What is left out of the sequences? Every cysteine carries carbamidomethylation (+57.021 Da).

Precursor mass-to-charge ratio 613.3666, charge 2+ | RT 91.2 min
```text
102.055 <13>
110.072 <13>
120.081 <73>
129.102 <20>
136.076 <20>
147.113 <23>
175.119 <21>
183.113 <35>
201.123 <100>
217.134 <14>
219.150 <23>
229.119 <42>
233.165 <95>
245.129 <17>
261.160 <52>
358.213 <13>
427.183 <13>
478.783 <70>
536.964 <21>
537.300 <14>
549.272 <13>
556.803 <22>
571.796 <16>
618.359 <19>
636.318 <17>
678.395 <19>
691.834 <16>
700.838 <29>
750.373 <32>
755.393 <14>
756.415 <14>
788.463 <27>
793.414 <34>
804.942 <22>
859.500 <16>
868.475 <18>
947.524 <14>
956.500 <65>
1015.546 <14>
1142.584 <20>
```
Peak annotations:
175.12	y(1)+
618.36	y(6)+
788.46	y(8)+
859.50	y(9)+
478.78	y(10)++
129.10	a(2)+
Proposed sequence: VGLPAGLTALASR, probability 90%
PTMs: none
Formula: C54H96N16O16
Mass error: -0.3 ppm
Matched intensity: 15%
Backbone bonds with an ion: 5 of 12

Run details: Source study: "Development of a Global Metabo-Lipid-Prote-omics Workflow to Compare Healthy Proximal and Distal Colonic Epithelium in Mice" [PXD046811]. organism=Mus musculus. Conditions of this sample: genotype: wild type; health: healthy. Proteins were proteolysed with trypsin. MS2 spectra: HCD, acquired on Q Exactive HF-X.